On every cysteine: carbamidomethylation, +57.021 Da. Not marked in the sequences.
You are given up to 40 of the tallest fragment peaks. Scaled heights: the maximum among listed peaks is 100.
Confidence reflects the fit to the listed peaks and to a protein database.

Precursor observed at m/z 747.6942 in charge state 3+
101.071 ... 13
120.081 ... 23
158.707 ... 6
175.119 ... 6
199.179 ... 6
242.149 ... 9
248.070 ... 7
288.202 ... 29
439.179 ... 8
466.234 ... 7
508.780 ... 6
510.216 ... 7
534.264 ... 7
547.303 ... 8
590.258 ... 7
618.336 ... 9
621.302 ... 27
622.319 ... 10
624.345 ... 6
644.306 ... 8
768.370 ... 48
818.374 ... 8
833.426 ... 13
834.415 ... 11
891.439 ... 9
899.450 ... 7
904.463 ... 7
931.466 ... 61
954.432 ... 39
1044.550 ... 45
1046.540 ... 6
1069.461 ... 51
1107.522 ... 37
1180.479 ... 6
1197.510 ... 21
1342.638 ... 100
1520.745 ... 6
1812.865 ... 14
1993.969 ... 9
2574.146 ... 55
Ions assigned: [(175.119, "y1 +R"), (288.202, "y2 +L"), (534.264, "y4 +MD"), (621.302, "y5 +S"), (768.370, "y6 +F"), (954.432, "y8 +GE"), (1069.461, "y9 +D"), (1197.510, "y10 +Q"), (891.439, "y15^2"), (248.070, "b2 +CS"), (818.374, "b7"), (931.466, "b8 +L"), (466.234, "b8^2"), (1044.550, "b9 +L"), (1180.479, "y10-NH3"), (590.258, "y10-H2O^2"), (242.149, "internal LQ"), (101.071, "imm. Q"), (120.081, "imm. F")]
First choice: CSVIRDSLLQDGEFSMDLR
Confidence: 99%
Could also be: -
Modified residues: only the fixed ones
Theoretical neutral mass: 2240.0566 Da
Error: +1.9 ppm
Share of listed intensity explained: 55%
Bonds covered: 12 of 18
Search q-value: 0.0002
Taxon: Homo sapiens
Measured neutral mass: 2240.061 Da
Order not shown by the fragments: C1-S2, V3-I4, R5-S7, G12-E13, M16-D17

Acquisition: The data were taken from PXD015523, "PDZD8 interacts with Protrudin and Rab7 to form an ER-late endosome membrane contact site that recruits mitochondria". The sample originates from Homo sapiens. DSP-crosslinked HCT116 lysates; antibody pull-down on protein G magnetic beads, on-column trypsin digestion, C18 StageTips; 50 cm PepMap column, 140 min gradient, Q Exactive Plus, data-dependent top-10 HCD; MaxQuant/Andromeda peak lists. Conditions of this sample: strain: HCT116; material: cells; treatment: DSP crosslinking; extract: immunoprecipitation, on-bead tryptic digest. The protease used was trypsin. The spectra were recorded on Q Exactive Plus. Multiply charged fragments may be listed at their singly charged m/z, since the data were charge-deconvoluted.